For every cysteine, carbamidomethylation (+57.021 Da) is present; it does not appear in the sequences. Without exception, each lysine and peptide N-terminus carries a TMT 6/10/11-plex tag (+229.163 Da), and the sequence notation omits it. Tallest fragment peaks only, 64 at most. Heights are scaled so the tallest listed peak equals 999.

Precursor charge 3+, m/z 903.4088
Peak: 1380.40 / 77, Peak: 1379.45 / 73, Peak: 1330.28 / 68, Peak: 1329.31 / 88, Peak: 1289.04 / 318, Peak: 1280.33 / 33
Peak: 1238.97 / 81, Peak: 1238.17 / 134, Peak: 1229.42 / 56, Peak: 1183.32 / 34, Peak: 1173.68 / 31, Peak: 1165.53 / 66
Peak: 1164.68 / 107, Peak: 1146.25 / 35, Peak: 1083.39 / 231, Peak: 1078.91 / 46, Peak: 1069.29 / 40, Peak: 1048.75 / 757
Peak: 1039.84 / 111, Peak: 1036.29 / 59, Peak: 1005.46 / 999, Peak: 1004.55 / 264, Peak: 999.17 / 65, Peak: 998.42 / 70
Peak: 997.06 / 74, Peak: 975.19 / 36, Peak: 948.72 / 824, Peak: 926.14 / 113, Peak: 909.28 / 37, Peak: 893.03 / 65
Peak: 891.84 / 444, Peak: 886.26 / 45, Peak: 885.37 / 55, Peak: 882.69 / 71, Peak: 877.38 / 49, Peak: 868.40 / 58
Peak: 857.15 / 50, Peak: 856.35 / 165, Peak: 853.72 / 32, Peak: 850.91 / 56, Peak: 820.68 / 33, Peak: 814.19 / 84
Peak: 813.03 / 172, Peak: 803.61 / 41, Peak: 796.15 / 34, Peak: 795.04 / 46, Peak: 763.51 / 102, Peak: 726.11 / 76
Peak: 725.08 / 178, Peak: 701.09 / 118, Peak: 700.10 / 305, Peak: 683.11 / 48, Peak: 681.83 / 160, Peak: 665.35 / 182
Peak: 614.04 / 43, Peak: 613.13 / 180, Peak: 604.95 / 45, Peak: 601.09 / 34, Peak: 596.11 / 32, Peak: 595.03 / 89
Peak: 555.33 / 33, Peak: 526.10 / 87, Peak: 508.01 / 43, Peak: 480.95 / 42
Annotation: y4-H2O = 508.01, y4 = 526.10, y5-H2O = 595.03, y5-H2O 13C = 596.11, y5 = 613.13, y5 13C = 614.04, b9 2+ = 665.35, y6-NH3 = 683.11, y6 = 700.10, y6 13C = 701.09, b4 = 725.08, b4 13C = 726.11, b11 2+ = 763.51, y7 = 813.03, y7 13C = 814.19, b12 2+ = 820.68, b13 2+ = 856.35, b14 2+ = 891.84, y8 = 926.14, b15 2+ = 948.72, b16 2+ = 1005.46, b17 2+ = 1048.75, b7 = 1069.29, y11 = 1183.32, b20 2+ = 1238.17, b21 2+ = 1289.04, b9 = 1329.31, b9 13C = 1330.28, y13 = 1379.45, y13 13C = 1380.40
Best hit: SFTCPSCMEPVDAALLSSYETN 99%
Calculated monoisotopic mass: 2707.2018 Da
Order taken from the database: S1-C4, P5-C7, M8-E9, P10-V11, Y19-E20

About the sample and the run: The sample material stems from Mus musculus. Protein cleavage by trypsin. Method used for fragmentation: CID. Fragment tolerance: 0.5 m/z.